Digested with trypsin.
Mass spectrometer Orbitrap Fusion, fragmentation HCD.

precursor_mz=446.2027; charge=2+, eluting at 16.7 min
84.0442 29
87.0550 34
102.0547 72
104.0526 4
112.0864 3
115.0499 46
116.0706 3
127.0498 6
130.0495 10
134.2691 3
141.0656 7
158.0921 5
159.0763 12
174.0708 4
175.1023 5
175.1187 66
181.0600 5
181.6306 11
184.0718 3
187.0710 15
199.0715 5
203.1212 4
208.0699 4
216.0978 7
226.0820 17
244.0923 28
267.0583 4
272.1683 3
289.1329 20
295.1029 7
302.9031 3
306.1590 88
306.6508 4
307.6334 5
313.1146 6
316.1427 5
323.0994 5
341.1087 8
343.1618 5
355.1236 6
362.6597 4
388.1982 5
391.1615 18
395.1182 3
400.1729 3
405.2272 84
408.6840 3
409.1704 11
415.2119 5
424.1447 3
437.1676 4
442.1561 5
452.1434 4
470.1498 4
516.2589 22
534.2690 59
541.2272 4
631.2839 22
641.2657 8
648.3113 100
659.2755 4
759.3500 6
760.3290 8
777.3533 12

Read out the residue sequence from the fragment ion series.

Precursor m/z 446.2027 at 2+ works out to 890.391 Da neutral mass.

The y ions, taken from the C-terminus, build up from water plus a proton (19.018):
y1 175.1187: +156.1009 = R
y2 306.1590: +131.0403 = M
y3 405.2272: +99.0682 = V
y4 534.2690: +129.0418 = E
y5 648.3113: +114.0423 = N
y6 777.3533: +129.0420 = E
Whole peptide (MH+) minus the last y ion: 114.04 = a gap consistent with N, or G + G

b ladder (N-terminus first), start = proton (1.007):
b? 115.0499: +114.0426 = a gap consistent with N, or G + G
b? 244.0923: +129.0424 = E

Together the steps give <gap 114.0426>ENEVMR, with each open stretch written as its mass.

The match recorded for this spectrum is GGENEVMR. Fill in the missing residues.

GG accounts for the 114.0426 gap (calc. 114.043).
Peptide mass: 890.392 Da (calculated).

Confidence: 99%
Peak identities: 175.1187 = y1, 306.1590 = y2, 405.2272 = y3, 534.2690 = y4, 648.3113 = y5, 777.3533 = y6, 115.0499 = b2, 244.0923 = b3, 158.0921 = y1-NH3, 289.1329 = y2-NH3, 388.1982 = y3-NH3, 516.2589 = y4-H2O, 631.2839 = y5-NH3, 316.1427 = y5-NH3²⁺, 759.3500 = y6-H2O, 760.3290 = y6-NH3, 408.6840 = y7-H2O²⁺, 226.0820 = b3-H2O, 341.1087 = b4-NH3, 470.1498 = b5-NH3, 87.0550 = a2, 216.0978 = a3, 159.0763 = GE-CO internal, 187.0710 = GE internal, 343.1618 = NEV internal, 84.0442 = immonium E-H2O, 102.0547 = immonium E, 104.0526 = immonium M, 112.0864 = immonium R-NH3